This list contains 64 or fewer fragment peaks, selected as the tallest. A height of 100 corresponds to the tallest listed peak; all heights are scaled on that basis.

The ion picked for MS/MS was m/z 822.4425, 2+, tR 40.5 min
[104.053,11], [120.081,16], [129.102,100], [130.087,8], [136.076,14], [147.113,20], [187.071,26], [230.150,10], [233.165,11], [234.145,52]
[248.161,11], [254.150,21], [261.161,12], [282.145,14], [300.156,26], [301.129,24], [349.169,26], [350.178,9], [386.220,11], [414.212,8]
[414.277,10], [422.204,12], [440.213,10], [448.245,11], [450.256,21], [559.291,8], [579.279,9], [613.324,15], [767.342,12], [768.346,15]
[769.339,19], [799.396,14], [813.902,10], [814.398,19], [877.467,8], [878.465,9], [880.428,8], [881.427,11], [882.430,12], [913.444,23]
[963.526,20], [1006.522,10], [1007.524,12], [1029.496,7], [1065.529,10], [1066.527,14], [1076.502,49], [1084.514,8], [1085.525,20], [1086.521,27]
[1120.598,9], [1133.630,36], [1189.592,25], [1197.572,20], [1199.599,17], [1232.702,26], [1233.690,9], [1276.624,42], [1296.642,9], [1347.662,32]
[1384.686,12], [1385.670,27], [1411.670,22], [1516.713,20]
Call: LFYTLFDTQTPVAK
Probability: 0.90
Next best: -
Modifications: none
Elemental formula: C79H118N16O22
Monoisotopic mass: 1642.8607 Da
Mass error: +6.0 ppm
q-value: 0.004
Species: Cellulophaga lytica
Observed mass: 1642.870 Da
Peak assignments:
imm(F)	120.081
y(1)-H2O	129.102
y(1)-NH3	130.087
imm(Y)	136.076
y(1)	147.113
a(2)	233.165
b(2)	261.161
y(4)	414.277
b(7)-H2O	882.430
y(9)	1006.522
Likely co-fragmented peptide: KMGELGFLGMMVDSK (2+), giving y(2) 234.145, y(3) 349.169, b(5) 559.291, y(5) 579.279, y(7) 767.342, y(8) 880.428, y(10) 1084.514

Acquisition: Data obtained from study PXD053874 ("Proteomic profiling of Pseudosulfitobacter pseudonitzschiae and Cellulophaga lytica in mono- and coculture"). The study covers Cellulophaga lytica and Pseudosulfitobacter pseudonitzschiae. Experimental condition: material: cells from agar colonies; medium: RMAR agar (1.2% agar). Cleaved with trypsin. Instrument: Orbitrap Exploris 480; fragmentation: HCD.